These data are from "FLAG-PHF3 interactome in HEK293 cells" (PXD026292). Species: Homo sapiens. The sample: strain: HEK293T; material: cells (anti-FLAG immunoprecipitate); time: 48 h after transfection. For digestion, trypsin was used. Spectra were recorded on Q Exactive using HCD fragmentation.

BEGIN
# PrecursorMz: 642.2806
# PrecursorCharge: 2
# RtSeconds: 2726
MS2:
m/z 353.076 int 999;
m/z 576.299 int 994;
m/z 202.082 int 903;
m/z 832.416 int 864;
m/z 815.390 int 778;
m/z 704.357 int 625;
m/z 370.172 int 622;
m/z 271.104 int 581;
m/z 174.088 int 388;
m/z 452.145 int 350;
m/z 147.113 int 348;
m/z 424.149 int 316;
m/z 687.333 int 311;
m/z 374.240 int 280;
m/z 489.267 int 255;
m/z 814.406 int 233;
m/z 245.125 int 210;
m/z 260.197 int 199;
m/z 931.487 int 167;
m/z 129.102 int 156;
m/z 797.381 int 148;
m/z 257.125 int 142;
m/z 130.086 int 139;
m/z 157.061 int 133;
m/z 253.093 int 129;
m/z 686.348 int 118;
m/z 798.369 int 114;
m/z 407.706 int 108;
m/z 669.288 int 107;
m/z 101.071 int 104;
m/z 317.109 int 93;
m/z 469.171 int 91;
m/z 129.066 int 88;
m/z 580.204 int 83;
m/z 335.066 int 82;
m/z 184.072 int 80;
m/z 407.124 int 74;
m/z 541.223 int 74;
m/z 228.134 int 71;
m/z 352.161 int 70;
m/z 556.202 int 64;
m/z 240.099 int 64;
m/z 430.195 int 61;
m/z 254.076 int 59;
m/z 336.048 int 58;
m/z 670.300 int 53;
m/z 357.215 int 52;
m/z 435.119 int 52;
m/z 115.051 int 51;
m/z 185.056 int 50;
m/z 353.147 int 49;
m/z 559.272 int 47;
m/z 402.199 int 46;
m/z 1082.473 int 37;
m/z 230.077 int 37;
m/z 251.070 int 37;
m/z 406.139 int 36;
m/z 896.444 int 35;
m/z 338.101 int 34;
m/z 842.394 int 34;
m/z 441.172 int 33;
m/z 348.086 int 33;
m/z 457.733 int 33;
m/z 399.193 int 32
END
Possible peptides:
* NSC(triox)VQQSDNLK (fairly confident, 90%)
Mods: trioxidation on C3
Molecular formula: C48H82N16O23S
Monoisotopic mass: 1282.5459 Da
Bond coverage: 9 of 10
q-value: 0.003
Source protein: PHD finger protein 3 (PHF3, Q92576)
Protein positions: 1707-1717
Species: Homo sapiens
Labelled peaks: 353.076: b3, 576.299: y5, 202.082: b2, 832.416: y7, 815.390: y7-NH3, 704.357: y6, 174.088: a2, 452.145: b4, 147.113: y1, 424.149: a4, 687.333: y6-NH3, 374.240: y3, 489.267: y4, 814.406: y7-H2O, 260.197: y2, 931.487: y8, 129.102: y1-H2O, 257.125: int(QQ), 130.086: y1-NH3, 686.348: y6-H2O, 407.706: y7-H2O²⁺, 101.071: immonium Q, 317.109: int(SDN), 580.204: b5, 335.066: b3-H2O, 184.072: b2-H2O, 228.134: int(VQ), 430.195: int(SDNL), 336.048: b3-NH3, 357.215: y3-NH3, 435.119: b4-NH3, 185.056: b2-NH3, 559.272: y5-NH3, 1082.473: y9, 230.077: int(DN), 251.070: int(C(triox)V), 338.101: int(SC(triox)V), 457.733: y8-NH3²⁺